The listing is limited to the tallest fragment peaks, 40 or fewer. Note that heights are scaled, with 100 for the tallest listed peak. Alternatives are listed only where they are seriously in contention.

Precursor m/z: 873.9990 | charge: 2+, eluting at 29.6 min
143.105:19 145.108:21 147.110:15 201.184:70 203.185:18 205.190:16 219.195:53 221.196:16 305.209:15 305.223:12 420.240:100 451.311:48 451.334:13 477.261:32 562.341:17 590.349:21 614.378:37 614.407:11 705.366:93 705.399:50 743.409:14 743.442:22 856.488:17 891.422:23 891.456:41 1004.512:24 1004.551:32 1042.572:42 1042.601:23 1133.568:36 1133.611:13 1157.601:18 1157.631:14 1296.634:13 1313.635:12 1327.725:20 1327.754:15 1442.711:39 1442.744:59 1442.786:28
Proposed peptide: (itraq8)-DGIDWIEYK(itraq8)
Conf.: 0.99
Modified residues: an iTRAQ 8-plex tag on the N-terminus and an iTRAQ 8-plex tag on K9
Matched intensity: 45%
Backbone bonds with an ion: 8 of 8
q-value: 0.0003
Protein: Ferredoxin--NADP reductase, chloroplastic (Ahy_A01g003976, A0A445EUV7)
Residues: 341-349
Residues whose order the peaks leave open: none
Annotated peaks: y1 at 451.311, y2 at 614.378, y5 at 1042.601, y6 at 1157.601, y8 at 1327.725, b1 at 420.240, b2 at 477.261, b3 at 590.349, b4 at 705.366, b5 at 891.456, b6 at 1004.551, b7 at 1133.568, b8 at 1296.634, a3 at 562.341

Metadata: The sample comes from Arachis hypogaea. The digest was prepared with trypsin. The mass spectrometer was TripleTOF 5600.